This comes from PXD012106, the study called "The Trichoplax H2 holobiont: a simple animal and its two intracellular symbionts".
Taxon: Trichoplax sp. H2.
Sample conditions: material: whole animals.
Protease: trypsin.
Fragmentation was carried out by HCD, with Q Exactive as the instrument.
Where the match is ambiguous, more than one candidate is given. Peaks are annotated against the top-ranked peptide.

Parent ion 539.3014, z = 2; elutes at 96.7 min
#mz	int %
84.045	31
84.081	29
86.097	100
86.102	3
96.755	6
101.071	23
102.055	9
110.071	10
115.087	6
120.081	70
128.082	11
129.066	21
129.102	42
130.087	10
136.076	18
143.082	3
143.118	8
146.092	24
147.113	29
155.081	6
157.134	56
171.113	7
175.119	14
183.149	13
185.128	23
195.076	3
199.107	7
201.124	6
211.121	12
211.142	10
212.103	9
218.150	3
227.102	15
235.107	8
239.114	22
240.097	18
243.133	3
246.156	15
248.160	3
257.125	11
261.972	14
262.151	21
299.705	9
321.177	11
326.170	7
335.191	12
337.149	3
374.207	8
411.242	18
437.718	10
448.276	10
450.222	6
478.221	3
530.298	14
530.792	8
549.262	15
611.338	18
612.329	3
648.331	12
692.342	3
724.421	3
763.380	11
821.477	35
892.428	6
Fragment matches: 147.113 y1, 248.160 y2, 335.191 y3, 448.276 y4, 611.338 y5, 724.421 y6, 821.477 y7, 411.242 y7 2+, 257.125 b2, 129.102 y1-H2O, 130.087 y1-NH3, 239.114 b2-H2O, 240.097 b2-NH3, 337.149 b3-NH3, 101.071 a1, 530.298 precursor-H2O 2+, 530.792 precursor-NH3 2+, 374.207 PLY internal, 84.045 imm. Q-NH3, 84.081 imm. K-NH3, 86.097 imm. L/I, 136.076 imm. Y
Possible identities:
* QQPLYLSTK (confidence 99%)
Mods: none
Precursor mass error: +1.5 ppm
Explained intensity: 47%
Cleavages seen: 7 of 8
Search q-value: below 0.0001
Protein match: Isocitrate dehydrogenase [NADP] (TRIADDRAFT_23270, B3RRC0)
Position in protein: 208-216
Residues the ladder does not order: none